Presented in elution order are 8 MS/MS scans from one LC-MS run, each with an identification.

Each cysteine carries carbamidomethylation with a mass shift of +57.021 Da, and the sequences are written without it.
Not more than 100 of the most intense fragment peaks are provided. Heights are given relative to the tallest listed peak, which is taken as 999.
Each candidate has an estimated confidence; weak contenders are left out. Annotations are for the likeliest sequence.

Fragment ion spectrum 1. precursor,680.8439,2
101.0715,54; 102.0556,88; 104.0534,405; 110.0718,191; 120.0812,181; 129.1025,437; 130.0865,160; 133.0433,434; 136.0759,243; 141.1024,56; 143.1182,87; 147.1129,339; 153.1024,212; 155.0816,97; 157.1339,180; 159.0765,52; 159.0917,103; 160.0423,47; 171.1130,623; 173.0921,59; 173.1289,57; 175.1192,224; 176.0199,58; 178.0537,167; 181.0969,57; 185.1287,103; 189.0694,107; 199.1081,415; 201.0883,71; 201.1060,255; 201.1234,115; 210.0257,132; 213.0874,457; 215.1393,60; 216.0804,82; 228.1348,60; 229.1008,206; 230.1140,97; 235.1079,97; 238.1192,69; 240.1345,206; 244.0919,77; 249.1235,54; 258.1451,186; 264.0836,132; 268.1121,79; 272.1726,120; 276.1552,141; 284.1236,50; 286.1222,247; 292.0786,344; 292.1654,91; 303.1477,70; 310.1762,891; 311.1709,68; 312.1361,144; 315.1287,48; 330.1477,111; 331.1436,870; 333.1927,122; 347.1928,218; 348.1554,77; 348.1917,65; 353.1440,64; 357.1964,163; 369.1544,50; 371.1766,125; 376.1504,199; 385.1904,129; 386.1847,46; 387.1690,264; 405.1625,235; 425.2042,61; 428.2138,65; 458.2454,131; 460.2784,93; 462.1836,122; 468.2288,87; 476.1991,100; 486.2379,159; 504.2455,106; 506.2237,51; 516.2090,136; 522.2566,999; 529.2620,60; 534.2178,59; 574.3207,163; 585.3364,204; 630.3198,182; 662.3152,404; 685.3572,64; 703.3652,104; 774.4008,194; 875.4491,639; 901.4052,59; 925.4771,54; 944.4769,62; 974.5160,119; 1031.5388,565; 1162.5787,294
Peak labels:
102.0556 → immonium E
104.0534 → immonium M
129.1025 → y1-18
130.0865 → y1-17
147.1129 → y1
171.1130 → a2
181.0969 → b2-18
199.1081 → b2
258.1451 → y2-18
276.1552 → y2
286.1222 → internal PMG
312.1361 → b3-18
315.1287 → internal AEN
330.1477 → b3
347.1928 → y3
385.1904 → internal PMGV
387.1690 → b4
428.2138 → internal AENL
458.2454 → a5
460.2784 → y4
468.2288 → b5-18
486.2379 → b5
574.3207 → y5
630.3198 → y12(2+)
685.3572 → y6-18
703.3652 → y6
774.4008 → y7
875.4491 → y8
901.4052 → b9
974.5160 → y9
1031.5388 → y10
1162.5787 → y11
Rank 1: TPMGVTAENLAEK
Confidence: 0.99
Alternative assignments: none
Elemental formula: C57H97N15O21S; Monoisotopic mass: 1359.6704 Da; Cleavages seen: 12 of 12

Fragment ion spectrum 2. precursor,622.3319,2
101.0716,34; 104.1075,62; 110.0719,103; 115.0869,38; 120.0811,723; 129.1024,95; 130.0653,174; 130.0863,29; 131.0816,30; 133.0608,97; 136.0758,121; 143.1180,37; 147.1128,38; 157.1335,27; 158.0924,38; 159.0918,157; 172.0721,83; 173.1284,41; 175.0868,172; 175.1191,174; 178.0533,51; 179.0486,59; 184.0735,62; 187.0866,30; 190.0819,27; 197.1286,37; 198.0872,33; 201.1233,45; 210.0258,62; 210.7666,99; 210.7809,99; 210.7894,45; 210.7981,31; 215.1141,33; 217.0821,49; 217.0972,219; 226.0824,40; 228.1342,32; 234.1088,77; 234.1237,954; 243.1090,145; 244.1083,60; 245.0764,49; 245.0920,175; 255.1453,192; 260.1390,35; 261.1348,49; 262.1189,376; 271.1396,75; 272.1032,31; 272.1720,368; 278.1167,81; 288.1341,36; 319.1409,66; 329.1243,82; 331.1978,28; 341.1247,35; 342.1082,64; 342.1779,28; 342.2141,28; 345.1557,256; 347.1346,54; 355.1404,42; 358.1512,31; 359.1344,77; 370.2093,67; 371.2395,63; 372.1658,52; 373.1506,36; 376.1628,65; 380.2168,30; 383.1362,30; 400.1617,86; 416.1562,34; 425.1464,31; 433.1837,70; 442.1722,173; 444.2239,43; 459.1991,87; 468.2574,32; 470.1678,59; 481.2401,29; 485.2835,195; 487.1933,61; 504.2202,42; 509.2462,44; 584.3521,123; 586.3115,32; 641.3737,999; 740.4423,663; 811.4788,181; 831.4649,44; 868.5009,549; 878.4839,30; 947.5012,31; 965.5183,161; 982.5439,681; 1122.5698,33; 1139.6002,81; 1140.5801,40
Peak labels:
120.0811 → immonium F
158.0924 → y1-17
172.0721 → internal NG
175.1191 → y1
197.1286 → internal VP
228.1342 → internal GAV
234.1237 → a2
243.1090 → internal NGA
244.1083 → b2-18
245.0920 → b2-17
255.1453 → y2-17
262.1189 → b2
271.1396 → internal GVN
272.1720 → y2
319.1409 → internal FNG
342.1779 → internal NGAV
358.1512 → b3-18
359.1344 → b3-17
370.2093 → internal VGVN
371.2395 → y3
376.1628 → b3
416.1562 → b4-17
433.1837 → b4
468.2574 → y4-17
485.2835 → y4
487.1933 → b5-17
504.2202 → b5
584.3521 → y5
641.3737 → y6
740.4423 → y7
811.4788 → y8
868.5009 → y9
965.5183 → y10-17
982.5439 → y10
Rank 1: NFNGAVGVNVPR
Confidence: 0.99
Alternative assignments: none
Elemental formula: C54H86N18O16; Monoisotopic mass: 1242.6469 Da; Cleavages seen: 10 of 11

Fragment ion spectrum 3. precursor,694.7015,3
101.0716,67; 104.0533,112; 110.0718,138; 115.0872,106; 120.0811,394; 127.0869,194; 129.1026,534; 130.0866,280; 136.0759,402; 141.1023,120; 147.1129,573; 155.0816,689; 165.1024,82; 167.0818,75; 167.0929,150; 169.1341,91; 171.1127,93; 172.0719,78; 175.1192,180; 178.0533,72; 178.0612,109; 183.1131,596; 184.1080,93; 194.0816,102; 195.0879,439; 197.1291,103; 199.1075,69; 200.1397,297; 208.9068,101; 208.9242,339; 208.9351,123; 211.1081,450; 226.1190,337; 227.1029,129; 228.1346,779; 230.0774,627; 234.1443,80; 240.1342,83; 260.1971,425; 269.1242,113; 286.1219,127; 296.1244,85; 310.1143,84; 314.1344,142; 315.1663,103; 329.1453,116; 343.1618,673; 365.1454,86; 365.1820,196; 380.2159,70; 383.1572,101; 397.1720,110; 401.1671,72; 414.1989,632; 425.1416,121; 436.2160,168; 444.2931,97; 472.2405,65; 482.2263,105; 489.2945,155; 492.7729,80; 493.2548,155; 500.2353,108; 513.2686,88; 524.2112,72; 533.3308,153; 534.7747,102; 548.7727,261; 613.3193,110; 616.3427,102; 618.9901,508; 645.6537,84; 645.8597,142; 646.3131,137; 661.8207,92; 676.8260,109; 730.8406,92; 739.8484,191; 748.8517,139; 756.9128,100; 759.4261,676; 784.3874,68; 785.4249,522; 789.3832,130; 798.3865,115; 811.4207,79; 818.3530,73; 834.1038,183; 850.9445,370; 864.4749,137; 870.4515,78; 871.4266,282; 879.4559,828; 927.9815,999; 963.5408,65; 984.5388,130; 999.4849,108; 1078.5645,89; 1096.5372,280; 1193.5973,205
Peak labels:
101.0716 → immonium Q
104.0533 → immonium M
120.0811 → immonium F
129.1026 → y1-18
130.0866 → y1-17
147.1129 → y1
200.1397 → a2
211.1081 → b2-17
228.1346 → b2
260.1971 → y2
269.1242 → internal NPG
286.1219 → internal PGM
296.1244 → internal PES-18
314.1344 → internal PES
365.1820 → b4-17
380.2159 → y7(2+)
401.1671 → internal PESS
492.7729 → y9(2+)
500.2353 → internal PESSV
533.3308 → y5
613.3193 → internal PESSVI
618.9901 → y17(3+)
646.3131 → internal PGMGFR
756.9128 → y13(2+)
759.4261 → y7
785.4249 → y14(2+)
850.9445 → y15(2+)
870.4515 → y8-17
879.4559 → y16(2+)
927.9815 → y17(2+)
984.5388 → y9
Rank 1: LNPGMGFRPQPQPESSVIK
Confidence: 0.99
Alternative assignments: none
Elemental formula: C92H148N26O27S; Monoisotopic mass: 2081.0728 Da; Cleavages seen: 10 of 18

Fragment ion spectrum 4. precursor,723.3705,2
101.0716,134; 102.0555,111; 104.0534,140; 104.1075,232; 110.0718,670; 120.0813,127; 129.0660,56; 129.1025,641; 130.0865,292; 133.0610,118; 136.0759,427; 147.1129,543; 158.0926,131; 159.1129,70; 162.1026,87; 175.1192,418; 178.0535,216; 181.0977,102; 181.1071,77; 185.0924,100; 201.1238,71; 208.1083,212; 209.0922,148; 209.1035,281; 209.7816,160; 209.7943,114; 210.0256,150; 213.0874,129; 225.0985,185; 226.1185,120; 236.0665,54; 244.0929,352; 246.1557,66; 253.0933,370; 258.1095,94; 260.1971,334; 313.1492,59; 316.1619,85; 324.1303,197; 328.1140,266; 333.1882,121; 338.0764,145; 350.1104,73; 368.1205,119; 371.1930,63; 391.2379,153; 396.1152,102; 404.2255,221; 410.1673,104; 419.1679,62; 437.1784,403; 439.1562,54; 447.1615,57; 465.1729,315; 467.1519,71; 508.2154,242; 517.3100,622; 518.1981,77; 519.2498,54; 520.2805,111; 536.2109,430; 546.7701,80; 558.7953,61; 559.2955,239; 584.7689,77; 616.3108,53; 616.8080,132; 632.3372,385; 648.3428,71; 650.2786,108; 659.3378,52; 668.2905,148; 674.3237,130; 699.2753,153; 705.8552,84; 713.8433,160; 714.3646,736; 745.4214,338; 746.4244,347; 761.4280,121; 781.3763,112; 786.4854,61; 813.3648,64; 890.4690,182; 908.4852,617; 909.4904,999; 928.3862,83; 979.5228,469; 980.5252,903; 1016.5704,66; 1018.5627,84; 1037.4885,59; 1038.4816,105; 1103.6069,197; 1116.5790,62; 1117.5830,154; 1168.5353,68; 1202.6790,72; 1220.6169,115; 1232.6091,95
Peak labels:
101.0716 → a1
102.0555 → immonium E
104.0534 → immonium M
129.1025 → y1-18
130.0865 → y1-17
147.1129 → y1
208.1083 → b2-18
209.0922 → b2-17
226.1185 → b2
260.1971 → y2
313.1492 → b3
371.1930 → internal ELQ
391.2379 → y3
410.1673 → b4-18
519.2498 → b9-18(2+)
520.2805 → y4
584.7689 → b10-18(2+)
648.3428 → y5
659.3378 → y11(2+)
668.2905 → b6-17
714.3646 → prec-18(2+)
761.4280 → y6
781.3763 → b7-17
890.4690 → y7
1018.5627 → y8
1037.4885 → b9-18
1038.4816 → b9-17
1168.5353 → b10-18
1220.6169 → y10
Rank 1: QPSDKELQEMLK
Confidence: 0.99
Alternative assignments: none
Elemental formula: C61H104N16O22S; Monoisotopic mass: 1444.7232 Da; Cleavages seen: 11 of 11

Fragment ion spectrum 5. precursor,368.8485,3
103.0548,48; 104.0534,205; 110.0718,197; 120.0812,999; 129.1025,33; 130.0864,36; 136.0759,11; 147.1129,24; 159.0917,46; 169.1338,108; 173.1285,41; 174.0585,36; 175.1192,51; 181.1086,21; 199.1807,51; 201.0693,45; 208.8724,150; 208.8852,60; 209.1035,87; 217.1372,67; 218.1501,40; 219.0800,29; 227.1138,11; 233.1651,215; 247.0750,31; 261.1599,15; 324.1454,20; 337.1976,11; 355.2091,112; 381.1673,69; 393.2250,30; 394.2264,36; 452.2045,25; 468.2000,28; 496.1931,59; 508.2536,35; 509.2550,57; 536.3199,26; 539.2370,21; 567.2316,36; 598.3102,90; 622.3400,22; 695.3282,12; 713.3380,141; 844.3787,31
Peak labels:
104.0534 → immonium M
110.0718 → immonium H
120.0812 → immonium F
129.1025 → y1-18
130.0864 → y1-17
147.1129 → y1
159.0917 → immonium W
181.1086 → internal HA-28
209.1035 → internal HA
218.1501 → y2
219.0800 → internal MD-28
233.1651 → a2
247.0750 → internal MD
261.1599 → b2
324.1454 → internal WH
337.1976 → y3-18
355.2091 → y3
381.1673 → internal GWH
452.2045 → internal GWHA
496.1931 → internal DGWH
598.3102 → y5
695.3282 → y6-18
713.3380 → y6
844.3787 → y7
Rank 1: FIMDGWHAK
Confidence: 0.99
Alternative assignments: none
Elemental formula: C52H73N13O12S; Monoisotopic mass: 1103.5222 Da; Cleavages seen: 6 of 8

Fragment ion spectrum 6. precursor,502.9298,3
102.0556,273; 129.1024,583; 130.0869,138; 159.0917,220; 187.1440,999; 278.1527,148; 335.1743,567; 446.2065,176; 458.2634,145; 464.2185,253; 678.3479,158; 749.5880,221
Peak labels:
102.0556 → immonium E
129.1024 → y1-18
130.0869 → y1-17
187.1440 → a2
278.1527 → y2
335.1743 → y3
446.2065 → y4-18
458.2634 → b4
464.2185 → y4
678.3479 → y6
Rank 1: TLKDELETIEGMK
Confidence: 0.90
Alternative assignments: none
Elemental formula: C64H111N15O24S; Monoisotopic mass: 1505.7647 Da; Cleavages seen: 5 of 12

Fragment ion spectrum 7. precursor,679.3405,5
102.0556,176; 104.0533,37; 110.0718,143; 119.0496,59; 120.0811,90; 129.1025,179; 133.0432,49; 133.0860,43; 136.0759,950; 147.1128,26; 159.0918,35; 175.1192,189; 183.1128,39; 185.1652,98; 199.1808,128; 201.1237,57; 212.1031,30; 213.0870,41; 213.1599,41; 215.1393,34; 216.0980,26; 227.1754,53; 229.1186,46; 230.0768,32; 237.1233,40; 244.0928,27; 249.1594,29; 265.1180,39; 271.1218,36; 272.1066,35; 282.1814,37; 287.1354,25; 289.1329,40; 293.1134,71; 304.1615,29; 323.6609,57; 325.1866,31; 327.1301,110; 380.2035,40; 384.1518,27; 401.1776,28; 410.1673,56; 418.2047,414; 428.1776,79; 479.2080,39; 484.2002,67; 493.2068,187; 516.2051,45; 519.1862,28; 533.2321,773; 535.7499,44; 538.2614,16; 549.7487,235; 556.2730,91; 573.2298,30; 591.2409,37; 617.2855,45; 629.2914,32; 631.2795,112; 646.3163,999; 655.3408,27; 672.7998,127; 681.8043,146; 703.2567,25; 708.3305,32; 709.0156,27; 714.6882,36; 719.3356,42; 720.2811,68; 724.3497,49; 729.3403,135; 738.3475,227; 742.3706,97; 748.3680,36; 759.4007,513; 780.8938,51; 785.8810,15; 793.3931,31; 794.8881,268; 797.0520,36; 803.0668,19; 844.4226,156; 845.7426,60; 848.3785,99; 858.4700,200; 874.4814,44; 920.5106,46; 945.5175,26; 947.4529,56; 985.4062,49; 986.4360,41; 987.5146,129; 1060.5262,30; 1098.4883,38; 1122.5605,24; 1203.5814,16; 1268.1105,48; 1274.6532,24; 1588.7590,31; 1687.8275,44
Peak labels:
102.0556 → immonium E
110.0718 → immonium H
133.0432 → a1
136.0759 → immonium Y
175.1192 → y1
183.1128 → internal LS-18
185.1652 → internal IV-28
199.1808 → internal LI-28
201.1237 → internal LS
213.0870 → internal PD
213.1599 → internal IV
215.1393 → internal TL
216.0980 → internal NT
227.1754 → internal LI
229.1186 → internal EV
230.0768 → internal DN
237.1233 → internal YT-28
244.0928 → internal NE
265.1180 → internal YT
271.1218 → b2-18
272.1066 → b2-17
287.1354 → y2-17
289.1329 → b2
293.1134 → internal YE
304.1615 → y2
323.6609 → y5(2+)
327.1301 → internal PDN
380.2035 → y6(2+)
401.1776 → y3-17
418.2047 → y3
428.1776 → internal PDNT
484.2002 → b8-18(2+)
493.2068 → b8(2+)
516.2051 → y4-17
519.1862 → b4
533.2321 → y4
549.7487 → b9(2+)
591.2409 → internal PDNTY
629.2914 → y5-17
631.2795 → b10(2+)
646.3163 → y5
672.7998 → b11-18(2+)
681.8043 → b11(2+)
714.6882 → b18(3+)
720.2811 → internal PDNTYE
729.3403 → b12-18(2+)
738.3475 → b12(2+)
742.3706 → y6-17
748.3680 → b19(3+)
759.4007 → y6
785.8810 → b13-18(2+)
794.8881 → b13(2+)
844.4226 → b14(2+)
845.7426 → b21(3+)
858.4700 → y7
985.4062 → b8
987.5146 → y8
1098.4883 → b9
1203.5814 → b20(2+)
1268.1105 → b21(2+)
1588.7590 → b13
1687.8275 → b14
Rank 1: CKDDELSHLYTLIVKPDNTYEVLIDNER
Confidence: 0.95
Alternative assignments: none
Elemental formula: C148H234N38O51S; Monoisotopic mass: 3391.6606 Da; Cleavages seen: 19 of 27

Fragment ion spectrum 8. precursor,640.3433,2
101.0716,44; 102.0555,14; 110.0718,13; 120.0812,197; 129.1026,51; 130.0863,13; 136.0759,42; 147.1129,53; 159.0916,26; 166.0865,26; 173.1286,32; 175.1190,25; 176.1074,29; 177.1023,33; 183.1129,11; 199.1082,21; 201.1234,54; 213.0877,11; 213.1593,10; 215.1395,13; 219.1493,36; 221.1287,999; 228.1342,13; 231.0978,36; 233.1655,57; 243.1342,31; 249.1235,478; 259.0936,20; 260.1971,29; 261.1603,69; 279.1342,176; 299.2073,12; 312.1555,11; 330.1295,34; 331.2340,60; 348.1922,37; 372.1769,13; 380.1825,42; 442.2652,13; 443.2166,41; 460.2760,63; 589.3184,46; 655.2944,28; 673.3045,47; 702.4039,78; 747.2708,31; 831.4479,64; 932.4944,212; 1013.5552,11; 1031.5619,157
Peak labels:
102.0555 → immonium E
120.0812 → immonium F
129.1026 → y1-18
130.0863 → y1-17
147.1129 → y1
173.1286 → internal VT-28
183.1129 → internal VT-18
201.1234 → internal VT
213.0877 → internal TE-18
215.1395 → internal EL-28
221.1287 → a2
231.0978 → internal TE
243.1342 → internal EL
249.1235 → b2
259.0936 → internal EE
260.1971 → y2
330.1295 → internal EEA
331.2340 → y3
348.1922 → b3
372.1769 → internal ELE
442.2652 → y4-18
443.2166 → internal LEEA
460.2760 → y4
589.3184 → y5
702.4039 → y6
831.4479 → y7
932.4944 → y8
1013.5552 → y9-18
1031.5619 → y9
Rank 1: TFVTELEEALK
Confidence: 0.99
Alternative assignments: none
Elemental formula: C58H94N12O20; Monoisotopic mass: 1278.6707 Da; Cleavages seen: 9 of 10

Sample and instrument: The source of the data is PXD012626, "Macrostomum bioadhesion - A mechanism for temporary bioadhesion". Species of origin: Macrostomum lignano. The sample: strain: DV1; material: tail tissue; extract: deglycosylated. Proteolysis was carried out with trypsin. Acquisition: HCD on Q Exactive.